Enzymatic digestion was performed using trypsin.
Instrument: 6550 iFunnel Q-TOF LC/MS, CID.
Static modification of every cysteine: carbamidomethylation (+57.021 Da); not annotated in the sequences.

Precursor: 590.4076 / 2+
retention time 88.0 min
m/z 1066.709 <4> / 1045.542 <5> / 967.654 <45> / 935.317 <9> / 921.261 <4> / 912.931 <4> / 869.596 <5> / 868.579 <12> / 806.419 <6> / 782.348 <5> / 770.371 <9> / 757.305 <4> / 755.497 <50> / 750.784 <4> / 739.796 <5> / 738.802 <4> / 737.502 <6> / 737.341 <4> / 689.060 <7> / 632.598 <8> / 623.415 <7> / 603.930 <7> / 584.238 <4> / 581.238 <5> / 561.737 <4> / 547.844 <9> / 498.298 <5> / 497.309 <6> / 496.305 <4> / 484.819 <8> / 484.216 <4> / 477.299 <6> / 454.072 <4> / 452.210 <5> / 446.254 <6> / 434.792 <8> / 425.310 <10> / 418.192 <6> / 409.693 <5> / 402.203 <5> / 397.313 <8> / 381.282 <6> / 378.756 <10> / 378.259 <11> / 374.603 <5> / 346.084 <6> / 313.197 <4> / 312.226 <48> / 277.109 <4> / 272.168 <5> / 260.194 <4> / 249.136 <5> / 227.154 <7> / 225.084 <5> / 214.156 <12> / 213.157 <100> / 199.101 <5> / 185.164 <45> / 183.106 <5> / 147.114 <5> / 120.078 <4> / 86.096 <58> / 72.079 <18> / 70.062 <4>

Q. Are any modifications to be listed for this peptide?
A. The answer is no.

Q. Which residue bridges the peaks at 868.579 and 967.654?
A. Subtraction gives 99.075, which matches the residue mass of valine (V) (99.068).

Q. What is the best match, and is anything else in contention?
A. IVVLPTIALIK
Confidence: 99%

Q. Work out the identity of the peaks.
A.
- 70.062: P immonium
- 72.079: V immonium
- 86.096: L/I immonium
- 147.114: y1
- 185.164: a2
- 213.157: b2
- 260.194: y2
- 312.226: b3
- 378.259: y7++
- 397.313: a4
- 425.310: b4
- 434.792: y8++
- 623.415: b6
- 737.502: y7-H2O
- 755.497: y7
- 868.579: y8
- 967.654: y9
- 1066.709: y10